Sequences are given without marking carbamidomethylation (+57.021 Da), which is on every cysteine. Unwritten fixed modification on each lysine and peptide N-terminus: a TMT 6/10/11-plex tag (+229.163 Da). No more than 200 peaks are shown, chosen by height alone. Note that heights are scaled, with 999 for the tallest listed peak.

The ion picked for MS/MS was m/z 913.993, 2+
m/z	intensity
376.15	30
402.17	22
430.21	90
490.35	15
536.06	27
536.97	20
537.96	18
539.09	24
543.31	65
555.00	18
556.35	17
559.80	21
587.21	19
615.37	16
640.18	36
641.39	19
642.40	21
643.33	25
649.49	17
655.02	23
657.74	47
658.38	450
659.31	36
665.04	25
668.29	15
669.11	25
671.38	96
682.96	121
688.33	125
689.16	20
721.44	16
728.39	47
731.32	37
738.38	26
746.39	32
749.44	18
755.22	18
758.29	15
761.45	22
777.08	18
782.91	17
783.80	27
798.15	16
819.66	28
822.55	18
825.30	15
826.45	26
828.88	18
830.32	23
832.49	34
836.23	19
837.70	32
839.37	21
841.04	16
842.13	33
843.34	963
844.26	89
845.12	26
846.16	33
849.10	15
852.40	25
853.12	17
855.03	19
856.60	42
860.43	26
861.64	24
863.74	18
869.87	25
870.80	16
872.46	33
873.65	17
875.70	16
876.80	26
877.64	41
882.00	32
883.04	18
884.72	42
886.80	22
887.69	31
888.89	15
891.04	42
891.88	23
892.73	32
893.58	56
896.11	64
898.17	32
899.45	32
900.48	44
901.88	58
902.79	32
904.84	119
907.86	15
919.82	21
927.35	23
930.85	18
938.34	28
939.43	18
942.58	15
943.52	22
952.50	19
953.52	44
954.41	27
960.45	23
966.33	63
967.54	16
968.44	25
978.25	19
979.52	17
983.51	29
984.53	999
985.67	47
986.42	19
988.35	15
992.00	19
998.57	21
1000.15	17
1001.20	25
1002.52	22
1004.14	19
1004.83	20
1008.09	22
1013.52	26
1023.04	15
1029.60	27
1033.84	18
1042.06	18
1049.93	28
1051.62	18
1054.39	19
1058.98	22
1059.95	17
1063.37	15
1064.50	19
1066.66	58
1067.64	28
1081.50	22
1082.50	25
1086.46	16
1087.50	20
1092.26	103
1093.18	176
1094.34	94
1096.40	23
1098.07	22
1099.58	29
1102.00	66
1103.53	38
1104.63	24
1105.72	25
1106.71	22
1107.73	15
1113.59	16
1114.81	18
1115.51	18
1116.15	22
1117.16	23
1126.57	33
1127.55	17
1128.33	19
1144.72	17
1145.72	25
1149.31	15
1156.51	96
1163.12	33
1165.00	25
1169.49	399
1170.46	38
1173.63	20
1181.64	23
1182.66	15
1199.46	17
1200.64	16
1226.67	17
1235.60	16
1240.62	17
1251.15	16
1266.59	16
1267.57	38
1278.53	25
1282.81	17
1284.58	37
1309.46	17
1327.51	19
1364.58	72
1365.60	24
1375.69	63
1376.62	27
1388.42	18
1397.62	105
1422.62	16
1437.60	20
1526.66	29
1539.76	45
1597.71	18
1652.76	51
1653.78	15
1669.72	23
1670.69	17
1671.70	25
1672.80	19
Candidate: AELQGDGPGDASLVLR (99%)
PTMs: only the fixed ones
Formula: C75[13C]4H132N21[15N]O27
Calculated monoisotopic mass: 1825.9737 Da
Explained intensity: 47%
Bonds covered: 10 of 15
Protein: Hyaluronan and proteoglycan link protein 4 (HAPLN4, Q86UW8)
Protein's organism: Homo sapiens
Neutral mass: 1825.971 Da
Annotated peaks: 402.17 -> a2, 430.21 -> b2, 543.31 -> b3, 643.33 -> a4, 658.38 -> y6, 659.31 -> y6 isotope, 671.38 -> b4, 728.39 -> b5, 826.45 -> b6-NH3, 843.34 -> b6, 844.26 -> b6 isotope, 872.46 -> a7, 900.48 -> b7, 904.84 -> precursor-H2O++, 984.53 -> y10, 985.67 -> y10 isotope, 1081.50 -> y11-H2O, 1082.50 -> y11-NH3, 1099.58 -> y11, 1156.51 -> y12, 1169.49 -> b10, 1170.46 -> b10 isotope, 1267.57 -> y13-NH3, 1284.58 -> y13, 1397.62 -> y14, 1526.66 -> y15, 1539.76 -> b14, 1652.76 -> b15, 1653.78 -> b15 isotope

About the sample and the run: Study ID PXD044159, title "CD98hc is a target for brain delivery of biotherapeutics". Organism of origin: Homo sapiens. Protease used: trypsin. Data were collected with CID fragmentation on Orbitrap Fusion. Fragments were measured at unit resolution, so match them within 0.5 m/z.